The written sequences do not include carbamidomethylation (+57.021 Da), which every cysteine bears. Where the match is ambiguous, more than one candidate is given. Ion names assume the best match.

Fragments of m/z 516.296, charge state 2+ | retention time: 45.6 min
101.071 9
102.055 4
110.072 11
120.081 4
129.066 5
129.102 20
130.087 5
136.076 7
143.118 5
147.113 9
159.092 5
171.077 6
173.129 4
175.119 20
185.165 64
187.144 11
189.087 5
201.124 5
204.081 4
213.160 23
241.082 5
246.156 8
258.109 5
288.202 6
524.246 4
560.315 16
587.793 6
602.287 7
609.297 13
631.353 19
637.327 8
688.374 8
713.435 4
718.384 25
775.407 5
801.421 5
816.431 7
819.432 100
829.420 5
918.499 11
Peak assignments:
175.119  y1 +R
246.156  y2 +A
560.315  y5 +SNI
631.353  y6 +A
718.384  y7 +S
819.432  y8 +T
918.499  y9 +V
213.160  b2 +IV
801.421  y8-H2O
185.165  a2
171.077  internal TS-H2O
173.129  internal VT-CO
189.087  internal TS
201.124  internal VT
Ranked matches:
  IVTSASNIAR: 0.99
Formula: C43H78N14O15 | Protein match: Vinculin (DPMN_012852, A0A9D4N7T8) | Measured neutral mass: 1030.577 Da | Stretches of unproven order: S6-I8

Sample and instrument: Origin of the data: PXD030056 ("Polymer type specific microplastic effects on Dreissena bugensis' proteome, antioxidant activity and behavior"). The sample material stems from Dreissena rostriformis bugensis. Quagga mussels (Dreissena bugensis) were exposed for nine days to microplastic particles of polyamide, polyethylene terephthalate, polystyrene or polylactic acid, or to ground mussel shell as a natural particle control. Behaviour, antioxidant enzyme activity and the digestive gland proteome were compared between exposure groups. The sample: material: digestive gland. Peptides were generated by digestion with trypsin. Measurements were performed with Q Exactive HF-X as the instrument.